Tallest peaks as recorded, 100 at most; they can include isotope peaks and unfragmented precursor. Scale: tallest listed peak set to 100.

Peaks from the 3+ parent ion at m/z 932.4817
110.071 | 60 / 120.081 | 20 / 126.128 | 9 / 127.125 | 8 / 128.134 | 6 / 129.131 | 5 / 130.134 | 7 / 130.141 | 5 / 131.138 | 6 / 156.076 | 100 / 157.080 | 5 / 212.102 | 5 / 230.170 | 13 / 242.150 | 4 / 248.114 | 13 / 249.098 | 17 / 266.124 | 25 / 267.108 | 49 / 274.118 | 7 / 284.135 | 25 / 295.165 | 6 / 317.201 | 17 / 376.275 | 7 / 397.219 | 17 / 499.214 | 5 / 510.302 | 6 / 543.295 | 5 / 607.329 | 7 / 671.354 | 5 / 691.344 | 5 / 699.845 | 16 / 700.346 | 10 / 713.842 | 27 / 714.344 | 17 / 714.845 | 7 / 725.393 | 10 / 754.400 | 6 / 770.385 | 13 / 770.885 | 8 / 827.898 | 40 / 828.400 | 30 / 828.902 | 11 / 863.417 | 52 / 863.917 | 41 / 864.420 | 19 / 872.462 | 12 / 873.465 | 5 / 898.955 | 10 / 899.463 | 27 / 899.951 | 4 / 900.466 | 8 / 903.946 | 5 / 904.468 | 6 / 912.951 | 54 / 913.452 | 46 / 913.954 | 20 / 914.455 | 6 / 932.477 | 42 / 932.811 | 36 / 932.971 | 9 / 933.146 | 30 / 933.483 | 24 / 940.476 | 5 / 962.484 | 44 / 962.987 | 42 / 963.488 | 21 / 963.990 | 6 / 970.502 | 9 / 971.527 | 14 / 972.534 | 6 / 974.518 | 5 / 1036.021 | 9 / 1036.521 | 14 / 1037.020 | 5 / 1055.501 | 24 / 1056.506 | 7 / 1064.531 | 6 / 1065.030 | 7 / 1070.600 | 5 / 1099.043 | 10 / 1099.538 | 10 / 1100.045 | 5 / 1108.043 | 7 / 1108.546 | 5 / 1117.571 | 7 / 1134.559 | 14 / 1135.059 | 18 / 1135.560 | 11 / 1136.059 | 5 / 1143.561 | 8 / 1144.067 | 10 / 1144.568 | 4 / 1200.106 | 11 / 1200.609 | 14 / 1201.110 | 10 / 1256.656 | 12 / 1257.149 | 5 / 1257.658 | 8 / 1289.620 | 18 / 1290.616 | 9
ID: [+229.1629]-SPEQLDAFGDHLDAVVFGSALIQH
Confidence: 0.99
Runners-up: nothing close
Mods: a TMT 6/10/11-plex tag on the N-terminus
Formula: C123[13C]4H192N31[15N]O39
Mass error: +3.7 ppm
Bonds covered: 20 of 23
Protein: Tryptophan synthase alpha chain (trpA, A0ABX6NH40)
Residues: 217-240
Taxon: Oceanidesulfovibrio marinus
Cleavage: one end was not made by the enzyme
Order not shown by the fragments: P2-E3, L5-D6, G9-D10
Peaks accounted for: 156.076 is y1; 110.071 is imm(H); 912.951 is b15++; 863.417 is b14++; 267.108 is y2-NH3; 913.452 is b15++ 13C; 962.484 is b16++; 932.477 is parent+++; 962.987 is b16++ 13C; 863.917 is b14++ 13C; 827.898 is b13++; 932.811 is parent+++ 13C; 828.400 is b13++ 13C; 933.146 is parent+++ 13C2; 713.842 is b11++; 899.463 is b6; 266.124 is y2-H2O; 284.135 is y2; 933.483 is parent+++ 13C3; 963.488 is b16++ 13C2; 913.954 is b15++ 13C2; 120.081 is imm(F); 864.420 is b14++ 13C2; 1289.620 is b10; 1135.059 is b20-H2O++ 13C; 714.344 is b11++ 13C; 317.201 is b1; 397.219 is y3; 1200.609 is b21++ 13C; 971.527 is y9; 1134.559 is b20-H2O++; 1036.521 is b17++ 13C; 230.170 is cleaved tag; 770.385 is b12++; 872.462 is y8; 1256.656 is y12; 828.902 is b13++ 13C2; 1135.560 is b20-H2O++ 13C2; 1200.106 is b21++; 1099.043 is b19-H2O++; 1144.067 is b20++ 13C; 1099.538 is b19-H2O++ 13C; 725.393 is y7; 1201.110 is b21++ 13C2; 126.128 is tag reporter; 1036.021 is b17++; 970.502 is b7; 1290.616 is b10 13C; 900.466 is b6 13C; 1257.658 is y12 13C; 1143.561 is b20++; 770.885 is b12++ 13C; 127.125 is tag reporter; 1108.043 is b19++; 130.134 is tag reporter; 714.845 is b11++ 13C2; 1117.571 is b8; 1065.030 is b18++ 13C; 1064.531 is b18++; 131.138 is tag reporter; 914.455 is b15++ 13C3; 510.302 is y4; 972.534 is y9 13C; 963.990 is b16++ 13C3; 128.134 is tag reporter; 873.465 is y8 13C; 1108.546 is b19++ 13C; 671.354 is b4; 1037.020 is b17++ 13C2; 157.080 is y1 13C; 130.141 is tag reporter; 1100.045 is b19-H2O++ 13C2; 543.295 is b3; 129.131 is tag reporter; 1070.600 is y10; 903.946 is b15-H2O++; 940.476 is y18-NH3++; 1136.059 is b20-H2O++ 13C3; 242.150 is int QL; 1144.568 is b20++ 13C2

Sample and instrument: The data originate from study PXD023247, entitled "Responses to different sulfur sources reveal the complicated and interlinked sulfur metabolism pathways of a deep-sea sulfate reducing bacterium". The analysed material came from Oceanidesulfovibrio marinus. Recorded for this sample: run type: fraction series; strain: CS1; material: cells. The protein sample was treated with trypsin for digestion. Spectra were recorded on Q Exactive Plus using HCD fragmentation.